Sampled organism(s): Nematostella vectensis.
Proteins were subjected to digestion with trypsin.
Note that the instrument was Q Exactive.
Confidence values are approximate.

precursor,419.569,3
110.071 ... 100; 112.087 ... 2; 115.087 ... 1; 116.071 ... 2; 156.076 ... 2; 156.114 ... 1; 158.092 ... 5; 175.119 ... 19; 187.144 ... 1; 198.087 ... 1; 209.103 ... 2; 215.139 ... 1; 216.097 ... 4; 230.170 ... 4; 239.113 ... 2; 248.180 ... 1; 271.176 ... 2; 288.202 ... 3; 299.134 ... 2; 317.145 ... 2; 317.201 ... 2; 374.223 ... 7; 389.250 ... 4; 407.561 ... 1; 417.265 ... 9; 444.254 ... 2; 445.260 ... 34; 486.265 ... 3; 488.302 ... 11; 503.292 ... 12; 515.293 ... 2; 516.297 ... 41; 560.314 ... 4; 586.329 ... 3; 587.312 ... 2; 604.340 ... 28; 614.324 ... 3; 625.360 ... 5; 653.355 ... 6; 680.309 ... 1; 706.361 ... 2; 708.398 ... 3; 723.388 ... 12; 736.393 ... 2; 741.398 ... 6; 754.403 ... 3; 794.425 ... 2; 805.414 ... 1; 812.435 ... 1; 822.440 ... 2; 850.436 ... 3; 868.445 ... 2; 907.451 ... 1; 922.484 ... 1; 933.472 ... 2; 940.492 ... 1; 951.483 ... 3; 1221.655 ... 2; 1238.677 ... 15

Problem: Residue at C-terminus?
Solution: Arginine, written R.

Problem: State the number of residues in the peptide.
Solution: The peptide is 10 residues long.

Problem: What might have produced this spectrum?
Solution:
- (+229.16)-SGAAHTNTLR (confidence 99%)

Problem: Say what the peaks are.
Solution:
imm H: 110.071
imm R-NH3: 112.087
y(1)-NH3: 158.092
y(1): 175.119
int. TL-CO: 187.144
int. TN-H2O: 198.087
int. AH: 209.103
int. TL: 215.139
int. TN: 216.097
cleaved tag: 230.170
int. HT: 239.113
y(2)-NH3: 271.176
y(2): 288.202
int. TNT-H2O: 299.134
int. TNT: 317.145
b(1): 317.201
b(2): 374.223
y(3): 389.250
a(3): 417.265
b(3): 445.260
y(4)-NH3: 486.265
a(4): 488.302
y(4): 503.292
b(4): 516.297
y(5)-H2O: 586.329
y(5)-NH3: 587.312
y(5): 604.340
a(5): 625.360
b(5): 653.355
y(6)-H2O: 723.388
b(6)-H2O: 736.393
y(6): 741.398
b(6): 754.403
y(7)-H2O: 794.425
y(7): 812.435
b(7)-H2O: 850.436
b(7): 868.445
y(9)-H2O: 922.484
y(9): 940.492
b(8)-H2O: 951.483

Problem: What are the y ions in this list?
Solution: y1, y2, y3, y4, y5, y6, y7 and y9.

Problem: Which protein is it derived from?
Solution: Pyruvate kinase (NEMVEDRAFT_v1g157664, A7RER9), residues 512 to 521.